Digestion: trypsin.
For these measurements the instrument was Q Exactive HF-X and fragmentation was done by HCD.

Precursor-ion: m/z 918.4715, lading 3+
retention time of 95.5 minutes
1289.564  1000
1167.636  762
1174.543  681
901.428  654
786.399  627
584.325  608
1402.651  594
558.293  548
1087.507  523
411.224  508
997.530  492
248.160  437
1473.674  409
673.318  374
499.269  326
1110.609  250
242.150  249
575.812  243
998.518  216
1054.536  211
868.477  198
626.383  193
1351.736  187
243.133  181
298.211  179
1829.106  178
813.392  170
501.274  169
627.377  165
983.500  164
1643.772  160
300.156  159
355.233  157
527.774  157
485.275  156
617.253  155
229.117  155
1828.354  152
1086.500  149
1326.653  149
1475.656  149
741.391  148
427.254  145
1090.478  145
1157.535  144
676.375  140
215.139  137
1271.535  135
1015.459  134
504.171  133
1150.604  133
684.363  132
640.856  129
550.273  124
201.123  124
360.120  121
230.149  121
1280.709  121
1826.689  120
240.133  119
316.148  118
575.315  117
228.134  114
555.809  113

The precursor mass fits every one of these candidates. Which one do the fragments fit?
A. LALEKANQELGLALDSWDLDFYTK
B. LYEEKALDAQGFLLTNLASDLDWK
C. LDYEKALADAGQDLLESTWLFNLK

Option A: LALEKANQELGLALDSWDLDFYTK. Totals of matched b and y ions: 26 for A, 0 for B and 1 for C.

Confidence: 0.99
Ion assignments: {"248.160": "y2", "411.224": "y3", "558.293": "y4", "673.318": "y5", "786.399": "y6", "901.428": "y7", "1087.507": "y8", "1174.543": "y9", "1289.564": "y10", "1402.651": "y11", "1473.674": "y12", "1643.772": "y14", "298.211": "b3", "427.254": "b4", "626.383": "b6", "868.477": "b8", "997.530": "b9", "499.269": "b9++", "1110.609": "b10", "555.809": "b10++", "1167.636": "b11", "584.325": "b11++", "1280.709": "b12", "640.856": "b12++", "1351.736": "b13", "676.375": "b13++", "230.149": "y2-H2O", "1157.535": "y9-NH3", "1271.535": "y10-H2O", "813.392": "y14-H2O++", "1150.604": "b11-NH3", "575.315": "b11-H2O++", "575.812": "b11-NH3++", "201.123": "internal-LD-CO", "215.139": "internal-LE-CO", "229.117": "internal-LD", "242.150": "internal-GLA", "243.133": "internal-LE", "300.156": "internal-ELG", "316.148": "internal-LDS", "355.233": "internal-LGLA", "504.171": "internal-DSWD"}